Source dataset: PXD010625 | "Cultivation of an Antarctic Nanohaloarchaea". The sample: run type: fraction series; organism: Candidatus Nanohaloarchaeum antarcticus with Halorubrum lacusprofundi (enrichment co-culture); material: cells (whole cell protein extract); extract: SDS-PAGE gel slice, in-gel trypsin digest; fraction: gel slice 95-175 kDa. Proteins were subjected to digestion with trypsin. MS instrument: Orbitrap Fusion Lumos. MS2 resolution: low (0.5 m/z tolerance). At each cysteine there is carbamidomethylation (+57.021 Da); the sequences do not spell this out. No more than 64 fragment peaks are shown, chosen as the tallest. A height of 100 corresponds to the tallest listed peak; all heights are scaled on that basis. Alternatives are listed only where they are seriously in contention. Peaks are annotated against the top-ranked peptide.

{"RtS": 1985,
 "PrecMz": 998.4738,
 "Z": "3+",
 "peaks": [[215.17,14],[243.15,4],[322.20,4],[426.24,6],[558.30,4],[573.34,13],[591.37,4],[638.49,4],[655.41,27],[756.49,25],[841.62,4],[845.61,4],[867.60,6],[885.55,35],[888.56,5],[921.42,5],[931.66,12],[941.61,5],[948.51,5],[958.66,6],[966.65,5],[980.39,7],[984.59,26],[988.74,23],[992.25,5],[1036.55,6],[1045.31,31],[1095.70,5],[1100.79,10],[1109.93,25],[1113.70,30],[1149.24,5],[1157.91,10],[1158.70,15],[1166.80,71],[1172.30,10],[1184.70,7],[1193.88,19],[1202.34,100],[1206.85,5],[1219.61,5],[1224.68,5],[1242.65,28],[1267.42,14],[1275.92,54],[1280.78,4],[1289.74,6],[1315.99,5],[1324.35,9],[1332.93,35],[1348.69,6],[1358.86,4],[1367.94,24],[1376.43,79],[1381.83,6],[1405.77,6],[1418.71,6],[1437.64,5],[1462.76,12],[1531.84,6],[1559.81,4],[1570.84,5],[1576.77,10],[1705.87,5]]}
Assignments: a2 = 215.17, b2 = 243.15, y2 = 322.20, b4-H2O = 426.24, y4 = 558.30, b5-H2O = 573.34, b5 = 591.37, y5-NH3 = 638.49, y5 = 655.41, y6 = 756.49, y7 = 885.55, y15++ = 931.66, y8-H2O = 966.65, y8 = 984.59, y16++ = 988.74, y17++ = 1045.31, y9-H2O = 1095.70, y18-H2O++ = 1100.79, y18++ = 1109.93, y9 = 1113.70, y19-H2O++ or y19-NH3++ = 1157.91, y19++ = 1166.80, y20++ = 1202.34, y10-H2O = 1224.68, y10 = 1242.65, y21++ = 1275.92, y22++ = 1332.93, y23++ = 1376.43, y11 = 1405.77, y12 = 1462.76, b13 = 1531.84, y13-NH3 = 1559.81, b14-H2O = 1570.84, y13 = 1576.77, y14 = 1705.87
Top hit: ELSNFANELNRENGYEEVETPHVFR (confident)
Modifications: none | Elemental formula: C130H193N37O45 | Monoisotopic mass: 2992.3951 Da | Error: +1.5 ppm | Bond coverage: 21 of 24 | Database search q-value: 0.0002 | Measured neutral mass: 2992.400 Da